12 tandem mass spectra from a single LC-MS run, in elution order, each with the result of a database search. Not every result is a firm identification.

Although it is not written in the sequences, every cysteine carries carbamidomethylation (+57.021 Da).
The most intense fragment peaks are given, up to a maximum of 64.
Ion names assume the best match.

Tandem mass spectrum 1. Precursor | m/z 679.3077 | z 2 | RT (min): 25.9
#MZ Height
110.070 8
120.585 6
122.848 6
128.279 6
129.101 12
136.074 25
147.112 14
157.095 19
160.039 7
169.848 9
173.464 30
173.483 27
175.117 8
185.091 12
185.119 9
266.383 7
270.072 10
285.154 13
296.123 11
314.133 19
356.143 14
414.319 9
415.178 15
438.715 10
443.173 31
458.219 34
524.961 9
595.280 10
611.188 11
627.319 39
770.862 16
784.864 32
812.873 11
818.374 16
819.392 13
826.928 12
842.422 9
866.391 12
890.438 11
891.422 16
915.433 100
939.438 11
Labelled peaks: y1 = 147.112; y8 = 818.374; y9 = 915.433; y9++ = 458.219; b2 = 185.091; b3 = 314.133; b4 = 443.173; y1-H2O = 129.101; b3-H2O = 296.123; a2 = 157.095; a4 = 415.178; int PEE = 356.143
Matches:
1. SPEEPPAAESSEK: 90%
Elemental formula: C56H88N14O25 | Monoisotopic mass: 1356.6045 Da | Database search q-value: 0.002 | Neutral mass: 1356.601 Da

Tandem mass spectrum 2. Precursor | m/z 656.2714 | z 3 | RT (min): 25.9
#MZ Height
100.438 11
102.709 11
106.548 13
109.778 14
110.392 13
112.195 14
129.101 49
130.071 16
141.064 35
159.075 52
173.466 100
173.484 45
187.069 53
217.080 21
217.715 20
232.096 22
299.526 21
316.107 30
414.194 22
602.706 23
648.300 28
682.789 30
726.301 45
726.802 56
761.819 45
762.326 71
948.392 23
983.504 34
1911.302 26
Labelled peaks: y13++ = 682.789; y14++ = 726.301; y15++ = 761.819; y18++ = 948.392; b2 = 187.069; b3 = 316.107; a2 = 159.075; y14++ 13C = 726.802; y15++ 13C = 762.326
Matches:
1. ADEEASATEDADKKGEDGE: 90%
Elemental formula: C76H119N21O40 | Monoisotopic mass: 1965.7923 Da | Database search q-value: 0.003 | Protein's organism: Labeo rohita | Neutral mass: 1965.792 Da

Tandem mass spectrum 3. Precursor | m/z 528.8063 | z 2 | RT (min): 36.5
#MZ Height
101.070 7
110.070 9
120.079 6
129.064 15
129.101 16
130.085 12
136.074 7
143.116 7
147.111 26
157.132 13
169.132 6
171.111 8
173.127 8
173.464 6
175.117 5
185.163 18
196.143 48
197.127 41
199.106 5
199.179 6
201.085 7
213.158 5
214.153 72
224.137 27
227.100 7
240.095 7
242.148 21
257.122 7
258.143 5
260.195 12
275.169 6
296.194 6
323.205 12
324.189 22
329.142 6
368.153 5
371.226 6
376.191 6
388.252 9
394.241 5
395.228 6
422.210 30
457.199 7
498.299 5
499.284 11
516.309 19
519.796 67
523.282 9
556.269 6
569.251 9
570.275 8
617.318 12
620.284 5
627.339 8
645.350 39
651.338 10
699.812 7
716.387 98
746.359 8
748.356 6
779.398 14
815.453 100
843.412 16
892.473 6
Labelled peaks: y1 = 147.111; y2 = 260.195; y3 = 388.252; y4 = 516.309; y5 = 645.350; y6 = 716.387; y7 = 815.453; b2 = 242.148; y1-H2O = 129.101; y1-NH3 = 130.085; y3-NH3 = 371.226; y4-H2O = 498.299; y4-NH3 = 499.284; y5-H2O = 627.339; b2-H2O = 224.137; b3-H2O = 323.205; b3-NH3 = 324.189; b4-H2O = 394.241; b4-NH3 = 395.228; b5-H2O = 523.282; b6-H2O = 651.338; b7-H2O = 779.398; b8-H2O = 892.473; a1 = 101.070; a2 = 214.153; prec-H2O++ = 519.796; int VA-CO = 143.116; int VA = 171.111; int IV-CO = 185.163; int AE = 201.085; int IV = 213.158; int QQ = 257.122; int AEQ = 329.142; int AEQQ = 457.199
Matches:
1. QIVAEQQLK: 99%
Elemental formula: C46H81N13O15 | Monoisotopic mass: 1055.5975 Da | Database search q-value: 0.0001 | Neutral mass: 1055.598 Da

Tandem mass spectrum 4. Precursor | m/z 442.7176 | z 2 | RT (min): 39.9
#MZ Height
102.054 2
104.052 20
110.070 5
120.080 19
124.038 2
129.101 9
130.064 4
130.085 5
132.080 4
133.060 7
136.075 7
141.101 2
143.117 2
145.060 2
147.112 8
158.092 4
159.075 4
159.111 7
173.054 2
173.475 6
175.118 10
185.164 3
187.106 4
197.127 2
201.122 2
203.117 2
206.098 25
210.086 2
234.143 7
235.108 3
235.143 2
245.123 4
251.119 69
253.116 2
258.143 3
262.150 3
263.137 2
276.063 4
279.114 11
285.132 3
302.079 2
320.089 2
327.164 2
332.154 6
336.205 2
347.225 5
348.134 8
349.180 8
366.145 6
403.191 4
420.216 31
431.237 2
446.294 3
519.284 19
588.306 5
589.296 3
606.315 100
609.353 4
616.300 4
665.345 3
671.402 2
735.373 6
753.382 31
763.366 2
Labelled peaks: y1 = 175.118; y2 = 262.150; y3 = 349.180; y4 = 420.216; y5 = 519.284; y6 = 606.315; y7 = 753.382; b2 = 279.114; b3 = 366.145; y1-NH3 = 158.092; y2-NH3 = 245.123; y3-NH3 = 332.154; y4-NH3 = 403.191; y6-H2O = 588.306; y7-H2O = 735.373; b3-H2O = 348.134; a2 = 251.119; int AS = 159.075; int SV-CO = 159.111; int SV = 187.106; int FS = 235.108; int SVA = 258.143; imm. M = 104.052; imm. F = 120.080
Matches:
1. MFSVASSR: 99%
Elemental formula: C37H61N11O12S | Monoisotopic mass: 883.4222 Da | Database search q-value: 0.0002 | Protein's organism: Labeo rohita | Neutral mass: 883.421 Da

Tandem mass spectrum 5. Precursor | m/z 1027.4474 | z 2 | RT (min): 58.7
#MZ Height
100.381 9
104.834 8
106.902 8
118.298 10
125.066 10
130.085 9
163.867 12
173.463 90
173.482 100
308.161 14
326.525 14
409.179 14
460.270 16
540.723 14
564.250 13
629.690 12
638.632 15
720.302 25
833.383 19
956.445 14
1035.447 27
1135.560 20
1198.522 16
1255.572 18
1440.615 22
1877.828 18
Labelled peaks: y6 = 720.302; y7 = 833.383; y9 = 1035.447; y10 = 1198.522
Matches:
1. DTINNGPSGYSDLAECANR: 60%
Neutral mass: 2052.880 Da

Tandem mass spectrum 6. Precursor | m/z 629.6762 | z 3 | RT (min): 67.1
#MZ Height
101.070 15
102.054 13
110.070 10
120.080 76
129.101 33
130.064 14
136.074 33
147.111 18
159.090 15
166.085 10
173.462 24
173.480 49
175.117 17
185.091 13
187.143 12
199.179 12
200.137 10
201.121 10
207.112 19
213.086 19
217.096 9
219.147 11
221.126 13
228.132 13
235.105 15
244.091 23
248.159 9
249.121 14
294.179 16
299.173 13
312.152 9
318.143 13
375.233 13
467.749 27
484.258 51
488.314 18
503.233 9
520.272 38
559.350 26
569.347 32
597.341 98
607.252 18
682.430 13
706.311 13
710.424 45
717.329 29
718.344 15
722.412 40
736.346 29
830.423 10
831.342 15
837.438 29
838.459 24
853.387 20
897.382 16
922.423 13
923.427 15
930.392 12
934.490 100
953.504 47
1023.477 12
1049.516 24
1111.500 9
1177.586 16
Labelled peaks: y1 = 175.117; y3 = 375.233; y4 = 488.314; y5 = 559.350; y6 = 722.412; y7 = 837.438; y8 = 934.490; y8++ = 467.749; y9 = 1049.516; b4 = 484.258; b5 = 597.341; b5++ = 299.173; b6 = 710.424; b8 = 953.504; a5 = 569.347; a6 = 682.430; int DP-CO = 185.091; int NL-CO = 200.137; int TV = 201.121; int YA-CO = 207.112; int DP = 213.086; int NL = 228.132; int YA = 235.105; int QD = 244.091; imm. Q = 101.070; imm. Y = 136.074
Matches:
1. RNVNLLQDPDYALTVR: 99%
Elemental formula: C82H135N25O26 | Monoisotopic mass: 1886.0010 Da | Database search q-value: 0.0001 | Protein's organism: Labeo rohita | Neutral mass: 1886.007 Da

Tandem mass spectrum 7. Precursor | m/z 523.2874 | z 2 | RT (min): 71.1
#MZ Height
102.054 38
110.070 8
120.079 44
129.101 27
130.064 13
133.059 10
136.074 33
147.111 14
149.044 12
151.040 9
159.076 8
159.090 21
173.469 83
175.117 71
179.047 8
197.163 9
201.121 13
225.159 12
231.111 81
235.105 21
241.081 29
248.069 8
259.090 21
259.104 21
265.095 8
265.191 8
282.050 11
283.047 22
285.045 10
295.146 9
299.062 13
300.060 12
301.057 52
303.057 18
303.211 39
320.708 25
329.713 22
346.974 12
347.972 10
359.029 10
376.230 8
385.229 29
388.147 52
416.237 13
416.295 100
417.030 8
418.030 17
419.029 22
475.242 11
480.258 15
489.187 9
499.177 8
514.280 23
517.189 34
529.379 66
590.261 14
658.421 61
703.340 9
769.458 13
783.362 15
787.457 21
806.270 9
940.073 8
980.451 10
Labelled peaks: y1 = 175.117; y2 = 303.211; y3 = 416.295; y4 = 529.379; y4++ = 265.191; y5 = 658.421; y5++ = 329.713; y6 = 787.457; b2 = 259.104; b3 = 388.147; b4 = 517.189; y5-H2O++ = 320.708; y6-H2O = 769.458; y6-H2O++ = 385.229; b4-H2O = 499.177; a2 = 231.111; prec-H2O++ = 514.280; int EE-H2O = 241.081; int EE = 259.090; imm. E = 102.054; imm. F = 120.079
Matches:
1. [Gln->pyro-Glu]-QFEEILKR: 99%
Elemental formula: C48H76N12O14 | Monoisotopic mass: 1044.5604 Da | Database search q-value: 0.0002 | Protein's organism: Labeo rohita | Neutral mass: 1044.560 Da

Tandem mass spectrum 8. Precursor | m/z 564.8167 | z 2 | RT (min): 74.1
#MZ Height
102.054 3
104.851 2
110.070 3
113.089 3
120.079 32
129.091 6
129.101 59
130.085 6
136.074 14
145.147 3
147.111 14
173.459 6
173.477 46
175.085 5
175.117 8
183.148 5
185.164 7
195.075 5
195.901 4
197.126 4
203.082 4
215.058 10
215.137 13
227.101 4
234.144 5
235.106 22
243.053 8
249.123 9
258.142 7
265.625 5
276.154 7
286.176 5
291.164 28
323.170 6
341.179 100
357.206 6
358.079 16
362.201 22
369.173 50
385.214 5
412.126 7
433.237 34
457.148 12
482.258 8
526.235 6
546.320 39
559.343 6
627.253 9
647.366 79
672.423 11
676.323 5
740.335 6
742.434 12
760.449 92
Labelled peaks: y1 = 147.111; y2 = 234.144; y3 = 291.164; y4 = 362.201; y5 = 433.237; y6 = 546.320; y7 = 647.366; y8 = 760.449; b4 = 369.173; b5 = 482.258; y1-H2O = 129.101; y1-NH3 = 130.085; y8-H2O = 742.434; b2-H2O = 195.075; a4 = 341.179; int LT-H2O = 197.126; int LT = 215.137; int TGV = 258.142; int TLA = 286.176
Matches:
1. [Gln->pyro-Glu]-QTGVLTLAAGSK: 99%
Elemental formula: C49H85N13O17 | Monoisotopic mass: 1127.6186 Da | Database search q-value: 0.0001 | Protein's organism: Labeo rohita | Neutral mass: 1127.619 Da

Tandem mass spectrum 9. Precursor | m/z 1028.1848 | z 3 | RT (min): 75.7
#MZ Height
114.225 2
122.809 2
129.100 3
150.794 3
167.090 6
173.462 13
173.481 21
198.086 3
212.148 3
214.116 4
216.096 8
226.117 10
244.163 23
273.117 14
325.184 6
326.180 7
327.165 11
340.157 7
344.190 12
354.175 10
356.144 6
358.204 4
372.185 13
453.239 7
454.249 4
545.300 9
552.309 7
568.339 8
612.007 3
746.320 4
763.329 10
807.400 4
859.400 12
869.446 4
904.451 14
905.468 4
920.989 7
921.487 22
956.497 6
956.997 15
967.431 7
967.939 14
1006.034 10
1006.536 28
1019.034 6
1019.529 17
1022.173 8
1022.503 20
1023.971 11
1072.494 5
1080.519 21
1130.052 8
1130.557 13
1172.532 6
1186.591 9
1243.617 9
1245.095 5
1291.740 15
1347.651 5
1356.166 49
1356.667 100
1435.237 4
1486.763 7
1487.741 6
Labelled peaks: y4 = 545.300; y16++ = 859.400; y18++ = 967.431; y19++ = 1023.971; y20++ = 1080.519; y21++ = 1130.052; y22++ = 1186.591; y23++ = 1243.617; y25++ = 1356.166; b2 = 216.096; b3 = 273.117; b4 = 372.185; b20++ = 1019.529; y25-NH3++ = 1347.651; b2-H2O = 198.086; b4-H2O = 354.175; b8-NH3 = 807.400; b9-H2O = 905.468; a4 = 344.190; prec-H2O+++ = 1022.173; prec-NH3+++ = 1022.503; int VPQ = 325.184; int PQN = 340.157; int PQNL = 453.239; int PQNLV = 552.309; y18++ 13C = 967.939; y21++ 13C = 1130.557; y25++ 13C = 1356.667
Matches:
1. QSGVPQNLVLITDGASSDRVNEAADELQR: 90%
Elemental formula: C127H212N40O49 | Monoisotopic mass: 3081.5327 Da | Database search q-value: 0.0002 | Protein's organism: Labeo rohita | Neutral mass: 3081.533 Da

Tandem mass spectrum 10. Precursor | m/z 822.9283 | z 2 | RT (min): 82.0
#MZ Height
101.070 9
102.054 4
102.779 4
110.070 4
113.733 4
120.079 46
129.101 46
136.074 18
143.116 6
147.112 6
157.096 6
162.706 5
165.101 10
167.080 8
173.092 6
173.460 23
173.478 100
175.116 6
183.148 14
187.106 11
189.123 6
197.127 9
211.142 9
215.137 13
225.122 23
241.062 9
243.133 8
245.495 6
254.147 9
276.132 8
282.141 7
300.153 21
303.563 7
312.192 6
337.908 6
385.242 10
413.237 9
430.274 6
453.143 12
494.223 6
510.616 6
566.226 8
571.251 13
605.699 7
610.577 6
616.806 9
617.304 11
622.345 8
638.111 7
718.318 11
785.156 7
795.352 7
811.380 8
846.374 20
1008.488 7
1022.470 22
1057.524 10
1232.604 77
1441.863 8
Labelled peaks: y1 = 147.112; y4 = 494.223; y9 = 1022.470; y11 = 1232.604; y11++ = 616.806; b2 = 243.133; b3 = 300.153; b4 = 413.237; y1-H2O = 129.101; b2-H2O = 225.122; b3-H2O = 282.141; a1 = 102.054; a2 = 215.137; a4 = 385.242; imm. Q = 101.070; y11++ 13C = 617.304
Matches:
1. ELGLPITDAQLSEMK: 90%
Elemental formula: C71H121N17O25S | Monoisotopic mass: 1643.8440 Da | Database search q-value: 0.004 | Neutral mass: 1643.842 Da

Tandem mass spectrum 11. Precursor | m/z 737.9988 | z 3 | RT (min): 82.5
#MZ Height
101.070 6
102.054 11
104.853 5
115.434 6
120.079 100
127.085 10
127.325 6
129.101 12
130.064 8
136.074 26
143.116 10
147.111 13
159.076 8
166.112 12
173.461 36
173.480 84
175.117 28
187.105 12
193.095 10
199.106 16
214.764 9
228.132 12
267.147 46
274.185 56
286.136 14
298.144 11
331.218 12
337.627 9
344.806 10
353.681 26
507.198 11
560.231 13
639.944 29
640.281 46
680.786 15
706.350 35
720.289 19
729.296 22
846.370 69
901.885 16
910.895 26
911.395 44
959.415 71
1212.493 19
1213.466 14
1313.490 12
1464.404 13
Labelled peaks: y1 = 175.117; y2 = 331.218; y2++ = 166.112; y5 = 706.350; y5++ = 353.681; y13++ = 846.370; y14++ = 910.895; y15++ = 959.415; y15+++ = 639.944; y14-H2O++ = 901.885; a2 = 267.147; int PEGFE = 560.231; imm. E = 102.054; imm. F = 120.079; imm. Y = 136.074; y15+++ 13C = 640.281; y14++ 13C = 911.395
Matches:
1. FFPEGFEYCTLDPYDRR: 90%
Elemental formula: C102H138N24O30S | Monoisotopic mass: 2210.9731 Da | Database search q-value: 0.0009 | Neutral mass: 2210.975 Da

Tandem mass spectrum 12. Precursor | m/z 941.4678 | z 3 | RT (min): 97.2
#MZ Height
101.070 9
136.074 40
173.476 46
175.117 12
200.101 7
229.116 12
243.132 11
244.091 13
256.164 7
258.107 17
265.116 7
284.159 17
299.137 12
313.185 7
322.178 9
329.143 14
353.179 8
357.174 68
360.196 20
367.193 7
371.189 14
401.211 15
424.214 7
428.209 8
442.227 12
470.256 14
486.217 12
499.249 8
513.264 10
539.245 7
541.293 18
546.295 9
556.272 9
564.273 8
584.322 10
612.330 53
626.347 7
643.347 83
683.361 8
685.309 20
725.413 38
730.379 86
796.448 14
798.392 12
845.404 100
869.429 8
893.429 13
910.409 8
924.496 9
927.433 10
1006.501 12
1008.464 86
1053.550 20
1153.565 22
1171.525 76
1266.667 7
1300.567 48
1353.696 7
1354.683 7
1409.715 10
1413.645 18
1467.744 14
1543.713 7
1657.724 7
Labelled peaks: y1 = 175.117; y3 = 360.196; y5 = 546.295; y6 = 643.347; y6++ = 322.178; y7 = 730.379; y8 = 845.404; y9 = 1008.464; y10 = 1171.525; y11 = 1300.567; y12 = 1413.645; b2 = 229.116; b3 = 357.174; b4 = 470.256; b5 = 541.293; b6 = 612.330; b7 = 725.413; b8 = 796.448; b10 = 1053.550; b13 = 1409.715; int AQ = 200.101; int EL = 243.132; int NE = 244.091; int IAA = 256.164; int EQ = 258.107; int PSV = 284.159; int QIA = 313.185; int AQE = 329.143; int EQI-H2O = 353.179; int EQI = 371.189; int EQIA = 442.227; int ELNE = 486.217; imm. Q = 101.070; imm. Y = 136.074
Matches:
1. VEQIAAIAQELNELEYYDSPSVNAR: 99%
Elemental formula: C123H192N32O44 | Monoisotopic mass: 2821.3770 Da | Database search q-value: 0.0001 | Protein's organism: Labeo rohita | Neutral mass: 2821.382 Da
Probable co-eluting peptide: STLINSLFLTDLYPER/2 at m/z 941.50, with y3 = 401.211; y4 = 564.273; y7 = 893.429; y10 = 1266.667; y11 = 1353.696; y12 = 1467.744

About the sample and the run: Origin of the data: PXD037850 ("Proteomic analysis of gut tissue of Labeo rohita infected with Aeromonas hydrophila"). The sample was prepared from Labeo rohita. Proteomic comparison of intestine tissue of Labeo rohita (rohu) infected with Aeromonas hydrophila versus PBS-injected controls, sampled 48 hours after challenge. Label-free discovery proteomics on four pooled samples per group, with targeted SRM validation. Experimental condition: material: intestine tissue; treatment: vehicle (PBS injection); time: 48 hours post infection. Proteins were digested with trypsin. Acquired on Orbitrap Fusion with HCD.